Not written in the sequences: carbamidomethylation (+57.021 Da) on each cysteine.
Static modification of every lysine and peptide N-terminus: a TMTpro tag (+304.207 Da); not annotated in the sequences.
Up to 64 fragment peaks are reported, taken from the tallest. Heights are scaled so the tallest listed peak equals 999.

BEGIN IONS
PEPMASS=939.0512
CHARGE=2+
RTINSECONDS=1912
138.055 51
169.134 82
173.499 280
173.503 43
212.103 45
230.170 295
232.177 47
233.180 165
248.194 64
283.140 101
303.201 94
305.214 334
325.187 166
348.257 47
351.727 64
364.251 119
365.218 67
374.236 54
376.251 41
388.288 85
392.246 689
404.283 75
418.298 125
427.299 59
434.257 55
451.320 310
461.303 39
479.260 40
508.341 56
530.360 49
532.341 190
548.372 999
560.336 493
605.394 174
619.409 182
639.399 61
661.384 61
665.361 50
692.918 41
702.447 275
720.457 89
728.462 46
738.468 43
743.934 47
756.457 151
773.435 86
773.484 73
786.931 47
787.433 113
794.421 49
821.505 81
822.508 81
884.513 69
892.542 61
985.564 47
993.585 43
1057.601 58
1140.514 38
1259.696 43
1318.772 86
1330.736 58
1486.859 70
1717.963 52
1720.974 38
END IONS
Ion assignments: 548.372 (y2) | 392.246 (b1) | 560.336 (b3) | 305.214 (whole tag) | 451.320 (y1) | 702.447 (y4-H2O) | 532.341 (a3) | 619.409 (y3) | 325.187 (internal PVQ) | 756.457 (b5) | 364.251 (a1) | 720.457 (y4) | 822.508 (y5 isotope) | 821.505 (y5) | 884.513 (b6) | 365.218 (internal PAPV) | 892.542 (y6) | 530.360 (y2-H2O) | 985.564 (b7) | 728.462 (a5) | 993.585 (y7) | 461.303 (a2)
Leading candidate: SPAPVQTATTAPK
Confidence: 99%
Not ruled out: none found
Mods: only the fixed ones
Formula: C71[13C]14H143N17[15N]4O25
Precursor mass error: -1.9 ppm
Share of listed intensity explained: 58%
Bonds covered: 10 of 12
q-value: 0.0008
Precursor neutral mass: 1876.088 Da

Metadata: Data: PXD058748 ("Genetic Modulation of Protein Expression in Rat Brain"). Taxonomy: Rattus norvegicus. Conditions of this sample: material: whole brain. Protein digestion was performed with trypsin. Peptides were fragmented with HCD and the spectra were recorded on Orbitrap Fusion.